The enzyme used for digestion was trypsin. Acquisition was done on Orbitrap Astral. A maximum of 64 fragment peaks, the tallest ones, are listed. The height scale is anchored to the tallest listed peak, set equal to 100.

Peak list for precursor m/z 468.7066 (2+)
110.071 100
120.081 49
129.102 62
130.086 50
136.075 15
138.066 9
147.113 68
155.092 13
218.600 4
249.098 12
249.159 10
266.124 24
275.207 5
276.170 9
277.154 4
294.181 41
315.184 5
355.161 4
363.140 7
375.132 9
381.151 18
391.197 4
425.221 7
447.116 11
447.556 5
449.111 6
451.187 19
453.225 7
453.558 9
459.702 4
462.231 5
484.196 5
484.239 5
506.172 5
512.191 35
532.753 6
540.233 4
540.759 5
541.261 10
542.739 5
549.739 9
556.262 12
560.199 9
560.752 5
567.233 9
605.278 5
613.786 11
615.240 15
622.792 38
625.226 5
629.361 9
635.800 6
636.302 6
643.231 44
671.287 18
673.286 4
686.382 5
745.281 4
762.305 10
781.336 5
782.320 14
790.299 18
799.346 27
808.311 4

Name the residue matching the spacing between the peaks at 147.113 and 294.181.
The step is 147.068; phenylalanine (F) has residue mass 147.068 and matches it.

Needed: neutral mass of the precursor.
The value is 935.399 Da, the product of (m/z − 1.00728) and 2.

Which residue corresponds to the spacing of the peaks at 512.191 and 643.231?
The gap comes to 131.040. The residue that fits is methionine (M), residue mass 131.040.

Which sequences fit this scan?
HQDMMFK, 0.99

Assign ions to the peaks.
* 110.071 = imm(H)
* 120.081 = imm(F)
* 129.102 = y1-H2O
* 130.086 = y1-NH3
* 147.113 = y1
* 249.098 = b2-NH3
* 266.124 = b2
* 276.170 = y2-H2O
* 277.154 = y2-NH3
* 294.181 = y2
* 363.140 = b3-H2O
* 375.132 = internal-QDM
* 381.151 = b3
* 425.221 = y3
* 459.702 = parent-H2O++
* 484.196 = a4
* 506.172 = internal-QDMM
* 512.191 = b4
* 556.262 = y4
* 615.240 = a5
* 625.226 = b5-H2O
* 643.231 = b5
* 671.287 = y5
* 762.305 = a6
* 781.336 = y6-H2O
* 782.320 = y6-NH3
* 790.299 = b6
* 799.346 = y6

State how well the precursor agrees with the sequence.
Since the calculated m/z is 468.7069, the error works out to -0.7 ppm.

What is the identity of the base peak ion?
The m/z 110.071 peak is imm(H), meaning the immonium ion of histidine.

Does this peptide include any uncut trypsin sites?
None.

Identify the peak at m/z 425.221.
m/z 425.221, ion y3, the last 3 residues (MFK), charge 1+.